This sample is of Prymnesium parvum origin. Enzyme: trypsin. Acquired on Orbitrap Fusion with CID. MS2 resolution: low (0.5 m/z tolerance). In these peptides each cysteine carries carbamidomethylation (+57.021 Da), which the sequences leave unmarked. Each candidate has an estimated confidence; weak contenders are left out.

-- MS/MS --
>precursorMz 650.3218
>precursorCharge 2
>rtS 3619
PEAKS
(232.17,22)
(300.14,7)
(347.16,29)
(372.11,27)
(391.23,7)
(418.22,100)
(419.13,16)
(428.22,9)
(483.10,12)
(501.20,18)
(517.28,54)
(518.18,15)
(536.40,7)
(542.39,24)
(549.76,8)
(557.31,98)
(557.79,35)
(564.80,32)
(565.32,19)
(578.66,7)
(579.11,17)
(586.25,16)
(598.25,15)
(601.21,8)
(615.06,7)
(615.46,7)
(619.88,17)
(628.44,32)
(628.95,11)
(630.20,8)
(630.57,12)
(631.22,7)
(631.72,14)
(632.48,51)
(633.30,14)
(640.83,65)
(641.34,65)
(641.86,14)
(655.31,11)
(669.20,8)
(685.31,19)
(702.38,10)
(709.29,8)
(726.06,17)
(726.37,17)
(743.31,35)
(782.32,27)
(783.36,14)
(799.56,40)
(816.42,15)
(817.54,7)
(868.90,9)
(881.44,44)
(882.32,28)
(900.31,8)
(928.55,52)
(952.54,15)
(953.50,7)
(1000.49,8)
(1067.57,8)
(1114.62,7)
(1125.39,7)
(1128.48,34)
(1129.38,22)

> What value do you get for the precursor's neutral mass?
From (m/z − 1.00728) × 2 we get 1298.629 Da.

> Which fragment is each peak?
557.31 y5; 641.34 precursor-H2O²⁺; 928.55 y9; 799.56 y8; 557.79 y10²⁺; 743.31 b7; 628.44 y6; 372.11 b3; 685.31 y7; 501.20 b4; 726.37 b7-NH3; 598.25 b5-NH3; 483.10 b4-H2O; 655.31 b6-NH3; 391.23 y8-H2O²⁺; 1114.62 y10; 615.06 b5; 1125.39 b11

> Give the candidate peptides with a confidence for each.
NAWENGAPSVVR (prob. 99%)